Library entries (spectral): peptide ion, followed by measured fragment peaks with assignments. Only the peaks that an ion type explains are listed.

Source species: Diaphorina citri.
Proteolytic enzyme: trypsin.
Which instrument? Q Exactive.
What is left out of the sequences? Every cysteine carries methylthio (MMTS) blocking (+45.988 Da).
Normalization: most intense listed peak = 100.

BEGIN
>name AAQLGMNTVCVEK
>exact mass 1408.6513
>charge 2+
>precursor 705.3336
|idx|mass|rel_int|label|
|:-:|:-:|:-:|:-:|
|1|101.071|100|immonium Q|
|2|102.055|6|immonium E|
|3|104.053|4|immonium M|
|4|115.087|25|a2|
|5|129.102|40|y1-H2O|
|6|130.086|11|y1-NH3|
|7|143.082|40|b2|
|8|147.113|19|y1|
|9|200.103|15|AQ internal|
|10|201.124|10|TV internal|
|11|214.155|12|QL-CO internal|
|12|229.118|5|VE internal|
|13|242.149|10|QL internal|
|14|258.145|17|y2-H2O|
|15|271.140|66|b3|
|16|276.155|11|y2|
|17|313.187|6|AQL internal|
|18|375.224|7|y3|
|19|524.221|29|y4|
|20|623.289|9|y5|
|21|625.292|22|y11-H2O++|
|22|724.340|11|y6|
|23|838.381|16|y7|
|24|969.422|12|y8|
|25|1026.442|74|y9|
|26|1139.532|21|y10|
END
Confidence in the match: 99%